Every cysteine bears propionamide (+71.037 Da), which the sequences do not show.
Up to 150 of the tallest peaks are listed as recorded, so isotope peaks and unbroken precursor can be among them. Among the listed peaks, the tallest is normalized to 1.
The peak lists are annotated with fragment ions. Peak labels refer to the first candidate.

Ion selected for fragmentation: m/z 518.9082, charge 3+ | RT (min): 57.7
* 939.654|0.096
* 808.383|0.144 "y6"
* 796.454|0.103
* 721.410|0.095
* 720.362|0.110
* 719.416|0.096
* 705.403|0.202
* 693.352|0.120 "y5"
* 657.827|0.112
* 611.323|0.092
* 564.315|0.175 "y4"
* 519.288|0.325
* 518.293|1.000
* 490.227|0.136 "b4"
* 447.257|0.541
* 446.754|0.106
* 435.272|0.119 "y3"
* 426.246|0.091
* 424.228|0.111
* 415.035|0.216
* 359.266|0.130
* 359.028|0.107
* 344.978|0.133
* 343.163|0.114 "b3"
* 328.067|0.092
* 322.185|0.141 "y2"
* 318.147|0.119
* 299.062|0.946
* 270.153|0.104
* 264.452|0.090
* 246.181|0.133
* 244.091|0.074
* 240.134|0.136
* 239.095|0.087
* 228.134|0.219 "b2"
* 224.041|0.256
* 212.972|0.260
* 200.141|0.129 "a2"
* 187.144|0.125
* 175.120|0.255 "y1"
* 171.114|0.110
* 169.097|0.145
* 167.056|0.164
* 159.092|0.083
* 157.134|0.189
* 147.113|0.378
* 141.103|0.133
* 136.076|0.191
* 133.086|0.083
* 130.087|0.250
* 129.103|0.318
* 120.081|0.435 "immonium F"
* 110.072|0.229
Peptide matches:
- VQDFQEDEELFR, 99%
PTMs: none; Elemental formula: C68H99N17O25; Calculated mass: 1553.6998 Da; Intensity explained: 19%; Backbone bonds with an ion: 9 of 11; Observed mass: 1553.703 Da; Stretches of unproven order: V1-Q2, Q5-E6

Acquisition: The origin of the sample is Bos taurus. The sample: strain: German Holstein; material: kidney cortex and medulla; medium: total mixed ration, 15% crude protein. Proteolysis was carried out with trypsin. Instrument used: Q Exactive HF.